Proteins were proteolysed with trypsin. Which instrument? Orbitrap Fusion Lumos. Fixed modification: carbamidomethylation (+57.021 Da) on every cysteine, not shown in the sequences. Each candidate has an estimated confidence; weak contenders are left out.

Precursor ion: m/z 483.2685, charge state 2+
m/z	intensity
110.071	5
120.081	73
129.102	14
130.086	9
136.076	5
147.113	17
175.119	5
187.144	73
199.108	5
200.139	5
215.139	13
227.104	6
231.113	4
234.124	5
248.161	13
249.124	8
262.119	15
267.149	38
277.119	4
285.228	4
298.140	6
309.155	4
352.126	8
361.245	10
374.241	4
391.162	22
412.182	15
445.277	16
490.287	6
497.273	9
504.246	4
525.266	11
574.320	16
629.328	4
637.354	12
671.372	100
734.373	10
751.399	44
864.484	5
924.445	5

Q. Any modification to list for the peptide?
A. None.

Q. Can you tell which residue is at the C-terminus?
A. K (lysine).

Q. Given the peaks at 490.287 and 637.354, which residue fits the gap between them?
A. The spacing comes out at 147.067. That corresponds to phenylalanine (F), residue mass 147.068.

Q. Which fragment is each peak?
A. 147.113 is y1 +K; 248.161 is y2 +T; 361.245 is y3 +I; 490.287 is y4 +E; 637.354 is y5 +F; 751.399 is y6 +N; 864.484 is y7 +L; 215.139 is b2 +TL; 129.102 is y1-H2O; 130.086 is y1-NH3; 734.373 is y6-NH3; 187.144 is a2; 234.124 is internal NF-CO; 249.124 is internal FE-CO; 262.119 is internal NF; 277.119 is internal FE; 391.162 is internal NFE; 504.246 is internal LNFE; 120.081 is Imm-F

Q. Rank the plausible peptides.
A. TLNFEITK, very strong, 99%
Likely co-fragmented peptide: FFPEANLK (2+, m/z 483.26): 374.241 is y3; 445.277 is y4; 574.320 is y5; 671.372 is y6